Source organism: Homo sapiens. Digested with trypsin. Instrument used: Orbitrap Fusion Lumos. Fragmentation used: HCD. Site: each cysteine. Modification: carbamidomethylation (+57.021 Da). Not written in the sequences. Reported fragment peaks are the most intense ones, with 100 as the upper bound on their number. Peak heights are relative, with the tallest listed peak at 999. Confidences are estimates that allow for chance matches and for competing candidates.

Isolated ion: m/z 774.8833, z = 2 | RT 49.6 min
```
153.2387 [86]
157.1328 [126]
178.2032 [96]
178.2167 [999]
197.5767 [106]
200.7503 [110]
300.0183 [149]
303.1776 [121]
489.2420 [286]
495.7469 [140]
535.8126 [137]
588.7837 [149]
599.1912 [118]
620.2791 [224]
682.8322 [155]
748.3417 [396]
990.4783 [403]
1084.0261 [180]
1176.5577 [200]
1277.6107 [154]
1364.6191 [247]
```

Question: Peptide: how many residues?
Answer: 12 residues.

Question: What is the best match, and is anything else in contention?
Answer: ALSTWK(gg)QMGEQR
Certainty: 99%
Not ruled out: n/a

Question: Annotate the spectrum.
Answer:
- a2, 157.1328
- y2, 303.1776
- y4, 489.2420
- y7^2, 495.7469
- y8^2, 588.7837
- y5, 620.2791
- y6, 748.3417
- y7, 990.4783
- y8, 1176.5577
- y9, 1277.6107

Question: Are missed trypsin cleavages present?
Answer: Count: 0.

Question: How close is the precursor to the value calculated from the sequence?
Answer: That is an error of +0.4 ppm, since the calculated m/z is 774.8830.

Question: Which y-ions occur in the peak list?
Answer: y2, y4, y5, y6, y7, y8 and y9.